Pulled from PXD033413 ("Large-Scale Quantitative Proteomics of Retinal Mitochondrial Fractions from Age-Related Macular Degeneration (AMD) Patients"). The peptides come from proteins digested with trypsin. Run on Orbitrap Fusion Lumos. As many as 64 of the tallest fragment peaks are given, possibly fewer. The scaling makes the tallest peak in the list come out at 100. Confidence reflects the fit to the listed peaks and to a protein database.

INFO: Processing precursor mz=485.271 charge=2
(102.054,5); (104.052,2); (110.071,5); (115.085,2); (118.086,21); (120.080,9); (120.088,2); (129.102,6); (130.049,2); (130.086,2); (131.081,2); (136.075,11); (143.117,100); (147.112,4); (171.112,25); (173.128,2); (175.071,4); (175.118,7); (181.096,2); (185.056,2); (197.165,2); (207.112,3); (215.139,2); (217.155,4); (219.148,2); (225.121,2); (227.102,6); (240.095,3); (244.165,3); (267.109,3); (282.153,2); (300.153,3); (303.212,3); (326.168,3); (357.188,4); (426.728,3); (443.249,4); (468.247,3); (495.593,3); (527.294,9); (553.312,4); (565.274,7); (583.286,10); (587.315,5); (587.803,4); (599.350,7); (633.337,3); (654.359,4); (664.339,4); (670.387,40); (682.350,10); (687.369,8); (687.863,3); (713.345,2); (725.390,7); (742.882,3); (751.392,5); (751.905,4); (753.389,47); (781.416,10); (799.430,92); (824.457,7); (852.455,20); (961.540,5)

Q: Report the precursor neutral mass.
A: Take the m/z, subtract 1.00728, multiply what remains by 2, and you get 968.527 Da.

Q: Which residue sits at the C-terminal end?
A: The residue is valine (V).

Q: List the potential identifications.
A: {"GLEARPEVV": "99%"}

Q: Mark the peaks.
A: y(1) at 118.086, y(2) at 217.155, y(4) at 443.249, y(5) at 599.350, y(6) at 670.387, y(7) at 799.430, b(2) at 171.112, b(3) at 300.153, b(5) at 527.294, b(7) at 753.389, b(8) at 852.455, b(8)(2+) at 426.728, y(7)-H2O at 781.416, a(2) at 143.117, a(7) at 725.390, a(8) at 824.457, int(PE) at 227.102, int(PEV) at 326.168, int(EAR) at 357.188, Imm-E at 102.054

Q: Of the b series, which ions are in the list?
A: b2, b3, b5, b7 and b8.